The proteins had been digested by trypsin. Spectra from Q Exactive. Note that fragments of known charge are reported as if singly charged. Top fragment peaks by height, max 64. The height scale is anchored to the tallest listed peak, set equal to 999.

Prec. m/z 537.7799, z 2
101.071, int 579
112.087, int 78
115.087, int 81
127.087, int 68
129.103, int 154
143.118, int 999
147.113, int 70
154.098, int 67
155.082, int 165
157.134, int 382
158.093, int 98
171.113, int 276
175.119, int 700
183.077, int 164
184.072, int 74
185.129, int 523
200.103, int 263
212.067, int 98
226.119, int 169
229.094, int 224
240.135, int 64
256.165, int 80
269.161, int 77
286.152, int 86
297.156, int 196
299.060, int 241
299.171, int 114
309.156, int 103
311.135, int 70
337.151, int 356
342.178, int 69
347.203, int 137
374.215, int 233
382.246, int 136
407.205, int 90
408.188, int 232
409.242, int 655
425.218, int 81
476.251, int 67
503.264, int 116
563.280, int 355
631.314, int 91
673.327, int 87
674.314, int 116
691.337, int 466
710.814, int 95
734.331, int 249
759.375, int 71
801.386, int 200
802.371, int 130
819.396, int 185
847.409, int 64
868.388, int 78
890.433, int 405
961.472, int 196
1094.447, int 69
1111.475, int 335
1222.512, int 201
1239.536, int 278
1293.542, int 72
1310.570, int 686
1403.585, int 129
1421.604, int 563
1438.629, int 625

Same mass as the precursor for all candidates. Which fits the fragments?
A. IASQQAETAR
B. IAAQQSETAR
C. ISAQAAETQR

B
b and y ions that find a matching peak: 6 for A, 10 for B and 2 for C.

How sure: confident, 99%
Explained peaks:
- 101.07: imm(Q)
- 112.09: imm(R-NH3)
- 157.13: a(2)
- 158.09: y(1)-NH3
- 175.12: y(1)
- 185.13: b(2)
- 256.17: b(3)
- 347.20: y(3)
- 476.25: y(4)
- 563.28: y(5)
- 673.33: y(6)-H2O
- 674.31: y(6)-NH3
- 691.34: y(6)
- 801.39: y(7)-H2O
- 802.37: y(7)-NH3
- 819.40: y(7)
- 890.43: y(8)
- 961.47: y(9)